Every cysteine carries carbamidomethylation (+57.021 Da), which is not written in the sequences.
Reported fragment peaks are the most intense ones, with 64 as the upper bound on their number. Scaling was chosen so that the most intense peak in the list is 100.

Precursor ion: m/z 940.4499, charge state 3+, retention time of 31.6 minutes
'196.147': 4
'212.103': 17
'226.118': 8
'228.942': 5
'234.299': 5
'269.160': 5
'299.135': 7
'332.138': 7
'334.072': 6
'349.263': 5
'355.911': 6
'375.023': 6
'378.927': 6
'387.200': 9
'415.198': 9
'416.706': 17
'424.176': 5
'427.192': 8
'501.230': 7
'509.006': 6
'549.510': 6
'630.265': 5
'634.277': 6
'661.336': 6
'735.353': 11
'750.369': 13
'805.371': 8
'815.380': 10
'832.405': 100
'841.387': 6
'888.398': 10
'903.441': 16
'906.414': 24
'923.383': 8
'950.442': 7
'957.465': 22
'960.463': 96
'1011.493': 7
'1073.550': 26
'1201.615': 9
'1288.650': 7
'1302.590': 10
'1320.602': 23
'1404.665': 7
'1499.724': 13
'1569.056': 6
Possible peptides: {"TSTGESNKTPPGYPNSQIGAPGGFGQNR": 0.90}
PTMs: none; Precursor mass error: +0.3 ppm; Matched intensity: 77%; Protein: t-SNARE coiled-coil homology domain-containing protein (CTHT_0060980, G0SF67); Protein's organism: Chaetomium thermophilum; Precursor neutral mass: 2818.328 Da; Residues the ladder does not order: T1-K8, P10-Y13, P14-N15, G22-R28
Interpreted peaks: 735.353 y7 | 832.405 y8 | 416.706 y8 2+ | 903.441 y9 | 960.463 y10 | 1073.550 y11 | 1201.615 y12 | 1288.650 y13 | 1499.724 y15 | 750.369 y15 2+ | 957.465 y19 2+ | 805.371 b8 | 906.414 b9 | 1320.602 b13 | 815.380 y8-NH3 | 888.398 b9-H2O | 1302.590 b13-H2O | 950.442 b19-NH3 2+ | 212.103 int PN | 226.118 int GAP | 299.135 int PNS | 415.198 int PPGY | 427.192 int PNSQ

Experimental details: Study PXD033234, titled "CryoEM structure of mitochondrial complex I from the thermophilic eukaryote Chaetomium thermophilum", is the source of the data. The sample material stems from Thermochaetoides thermophila. The sample: material: purified mitochondrial complex I. The protease used was trypsin. Instrument = Orbitrap Fusion Lumos; fragmentation = HCD.